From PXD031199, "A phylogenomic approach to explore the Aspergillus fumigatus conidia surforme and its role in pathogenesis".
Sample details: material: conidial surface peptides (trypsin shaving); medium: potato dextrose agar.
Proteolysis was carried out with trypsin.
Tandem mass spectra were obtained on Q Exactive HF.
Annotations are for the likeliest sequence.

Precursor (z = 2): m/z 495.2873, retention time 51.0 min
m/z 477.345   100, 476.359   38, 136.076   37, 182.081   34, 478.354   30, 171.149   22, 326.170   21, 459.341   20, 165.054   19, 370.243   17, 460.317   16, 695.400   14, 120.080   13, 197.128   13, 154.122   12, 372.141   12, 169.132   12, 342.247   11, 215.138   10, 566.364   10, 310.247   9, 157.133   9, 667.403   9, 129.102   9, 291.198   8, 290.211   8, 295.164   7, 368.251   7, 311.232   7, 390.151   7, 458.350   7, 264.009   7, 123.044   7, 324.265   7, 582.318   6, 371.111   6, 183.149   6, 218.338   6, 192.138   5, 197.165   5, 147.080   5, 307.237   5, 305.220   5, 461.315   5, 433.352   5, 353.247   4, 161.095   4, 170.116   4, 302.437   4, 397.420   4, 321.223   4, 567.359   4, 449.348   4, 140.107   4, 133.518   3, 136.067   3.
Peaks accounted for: y1 +Y 182.081; y2 +L 295.164; b4 370.243; b6 +PV 566.364; b7 +E 695.400; a4 342.247; imm. Y 136.076
Rank 1: KAGIPVELY
Certainty: very high, 98%
Mods: none
Intensity explained: 19%
Backbone bonds with an ion: 4 of 8
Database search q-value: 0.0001
Neutral mass: 988.560 Da
Order not fixed by the main ion series: K1-I4, P5-V6